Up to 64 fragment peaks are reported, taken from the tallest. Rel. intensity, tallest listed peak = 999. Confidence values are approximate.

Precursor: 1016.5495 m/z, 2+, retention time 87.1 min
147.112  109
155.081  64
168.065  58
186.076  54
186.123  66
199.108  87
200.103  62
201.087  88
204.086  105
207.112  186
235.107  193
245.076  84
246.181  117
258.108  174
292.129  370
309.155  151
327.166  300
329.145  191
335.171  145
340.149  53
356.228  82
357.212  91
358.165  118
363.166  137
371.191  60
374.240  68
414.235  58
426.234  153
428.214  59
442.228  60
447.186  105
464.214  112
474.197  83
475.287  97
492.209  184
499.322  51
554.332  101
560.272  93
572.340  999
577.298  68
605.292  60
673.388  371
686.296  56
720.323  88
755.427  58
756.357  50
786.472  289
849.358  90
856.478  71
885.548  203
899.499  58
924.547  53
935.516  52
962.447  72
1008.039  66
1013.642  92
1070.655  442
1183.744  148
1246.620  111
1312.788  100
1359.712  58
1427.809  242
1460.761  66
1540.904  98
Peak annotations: y1 = 147.112 | int(GK) = 186.123 | int(TP) = 199.108 | int(AGA) = 200.103 | int(AE) = 201.087 | a2 = 207.112 | b2 = 235.107 | int(DE) = 245.076 | y2 = 246.181 | int(GAE) = 258.108 | b3 = 292.129 | int(PTQ-18) = 309.155 | int(PTQ) = 327.166 | int(AGAE) = 329.145 | a4 = 335.171 | y3-18 = 356.228 | y3-17 = 357.212 | b4 = 363.166 | int(GAEI) = 371.191 | y3 = 374.240 | int(PTQV) = 426.234 | int(TPTQ) = 428.214 | a5 = 464.214 | b5-18 = 474.197 | y4 = 475.287 | b5 = 492.209 | y5-18 = 554.332 | y5 = 572.340 | a6 = 577.298 | b6 = 605.292 | y6 = 673.388 | b7 = 720.323 | y7 = 786.472 | b8 = 849.358 | y8 = 885.548 | y17^2 = 899.499 | b9 = 962.447 | prec-17^2 = 1008.039 | y9 = 1013.642 | y10 = 1070.655 | y11 = 1183.744 | b12 = 1246.620 | y12 = 1312.788 | b13 = 1359.712 | y13 = 1427.809 | b14 = 1460.761 | y14 = 1540.904
Likeliest peptide: YAGAEIDELGKVLTPTQVK - confident
Modifications: none; Formula: C91H150N22O30; Theoretical neutral mass: 2031.0888 Da; Precursor mass error: -2.2 ppm; Share of listed intensity explained: 86%; Species: Equus caballus; Measured neutral mass: 2031.084 Da

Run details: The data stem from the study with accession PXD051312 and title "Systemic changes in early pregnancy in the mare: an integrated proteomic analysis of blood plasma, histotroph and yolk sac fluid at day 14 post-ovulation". Taxon: Equus caballus. The protease used was trypsin. The data were collected using HCD fragmentation.